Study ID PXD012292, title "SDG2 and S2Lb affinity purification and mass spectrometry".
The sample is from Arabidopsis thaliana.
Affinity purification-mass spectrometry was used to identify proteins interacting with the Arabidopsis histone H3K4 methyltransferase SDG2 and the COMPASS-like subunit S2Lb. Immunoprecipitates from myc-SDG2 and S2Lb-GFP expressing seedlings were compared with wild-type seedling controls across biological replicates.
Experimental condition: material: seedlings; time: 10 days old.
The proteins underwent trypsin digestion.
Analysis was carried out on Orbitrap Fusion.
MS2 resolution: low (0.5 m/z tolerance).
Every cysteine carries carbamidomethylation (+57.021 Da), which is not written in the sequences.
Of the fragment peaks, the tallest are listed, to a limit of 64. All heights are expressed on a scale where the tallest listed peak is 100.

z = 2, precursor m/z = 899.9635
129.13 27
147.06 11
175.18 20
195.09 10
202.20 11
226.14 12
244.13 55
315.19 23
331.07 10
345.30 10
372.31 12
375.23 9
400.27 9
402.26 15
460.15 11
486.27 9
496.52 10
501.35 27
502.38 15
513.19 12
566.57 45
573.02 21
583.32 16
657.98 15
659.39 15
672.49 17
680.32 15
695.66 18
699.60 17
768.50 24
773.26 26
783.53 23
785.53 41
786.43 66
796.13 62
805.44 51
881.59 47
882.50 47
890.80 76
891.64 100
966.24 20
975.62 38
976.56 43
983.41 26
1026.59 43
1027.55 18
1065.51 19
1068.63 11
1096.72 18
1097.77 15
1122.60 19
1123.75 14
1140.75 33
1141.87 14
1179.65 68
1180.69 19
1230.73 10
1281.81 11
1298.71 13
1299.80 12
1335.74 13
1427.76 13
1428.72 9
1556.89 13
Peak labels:
  147.06 y1
  244.13 y2
  372.31 y3
  501.35 y4
  1026.59 y9
  1140.75 y10
  699.60 y12^2
  315.19 b3
  402.26 b4
  659.39 b6
  773.26 b7
  983.41 b9
  1096.72 b10
  1298.71 b12
  1427.76 b13
  129.13 y1-18
  226.14 y2-18
  1122.60 y10-18
  513.19 b5-18
  890.80 parent-18^2
  1027.55 y9+i
  1097.77 b10+i
  1123.75 y10-18+i
  1141.87 y10+i
  1299.80 b12+i
  1428.72 b13+i
Potential peptides:
  [Acetyl]-ASNSEKNPLLSDEKPK: 0.99
Theoretical neutral mass: 1797.9109 Da
Precursor mass error: +0.9 ppm
Explained intensity: 37%
Bonds covered: 10 of 15
Observed mass: 1797.912 Da